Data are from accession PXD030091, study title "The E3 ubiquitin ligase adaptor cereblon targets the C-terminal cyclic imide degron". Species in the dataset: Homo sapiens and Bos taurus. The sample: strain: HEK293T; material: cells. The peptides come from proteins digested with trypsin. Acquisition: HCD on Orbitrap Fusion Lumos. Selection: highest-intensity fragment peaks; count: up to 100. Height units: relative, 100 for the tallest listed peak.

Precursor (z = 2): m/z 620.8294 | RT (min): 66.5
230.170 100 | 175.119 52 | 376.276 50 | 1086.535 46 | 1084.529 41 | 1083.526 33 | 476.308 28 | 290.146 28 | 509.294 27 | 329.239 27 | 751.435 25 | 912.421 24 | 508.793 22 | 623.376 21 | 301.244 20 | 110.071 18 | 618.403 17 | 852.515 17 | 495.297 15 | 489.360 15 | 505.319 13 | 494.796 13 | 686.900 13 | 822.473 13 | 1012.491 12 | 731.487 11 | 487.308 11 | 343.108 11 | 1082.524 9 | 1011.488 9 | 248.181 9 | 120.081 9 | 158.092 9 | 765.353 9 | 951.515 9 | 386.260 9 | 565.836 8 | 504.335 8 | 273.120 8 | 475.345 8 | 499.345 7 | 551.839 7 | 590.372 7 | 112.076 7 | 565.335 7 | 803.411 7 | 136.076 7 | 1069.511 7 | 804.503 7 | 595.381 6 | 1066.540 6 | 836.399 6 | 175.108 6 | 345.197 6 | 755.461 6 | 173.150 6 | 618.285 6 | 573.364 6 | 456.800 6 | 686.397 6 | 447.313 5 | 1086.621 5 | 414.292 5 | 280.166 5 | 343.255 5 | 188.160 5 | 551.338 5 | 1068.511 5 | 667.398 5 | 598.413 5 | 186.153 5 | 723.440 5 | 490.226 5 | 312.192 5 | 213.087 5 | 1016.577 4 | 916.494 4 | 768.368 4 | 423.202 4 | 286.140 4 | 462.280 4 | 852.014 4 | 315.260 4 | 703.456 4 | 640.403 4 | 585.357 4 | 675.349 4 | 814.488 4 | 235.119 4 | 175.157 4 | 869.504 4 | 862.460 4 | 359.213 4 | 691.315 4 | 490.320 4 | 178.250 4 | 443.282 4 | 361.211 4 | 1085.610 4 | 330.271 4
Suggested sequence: (tmt)-VFFQAEDR [0.99]
Mods: a TMT 6/10/11-plex tag on the N-terminus
Molecular formula: C54[13C]4H86N13[15N]O16
Mass error: -0.7 ppm
Explained intensity: 37%
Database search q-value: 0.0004
Protein match: Activator of basal transcription 1 (ABT1, Q9ULW3)
Residues: 75-82
Neutral mass: 1239.644 Da
Order not shown by the fragments: none
Identified fragments: {"120.081": "immonium F", "158.092": "y1-NH3", "175.119": "y1", "230.170": "intact tag", "273.120": "y2-NH3", "290.146": "y2", "301.244": "a1", "329.239": "b1", "423.202": "int(FFQ)", "476.308": "b2", "490.226": "y4", "595.381": "a3", "618.285": "y5", "623.376": "b3", "723.440": "a4", "751.435": "b4", "765.353": "y6", "822.473": "b5", "912.421": "y7", "951.515": "b6", "1066.540": "b7"}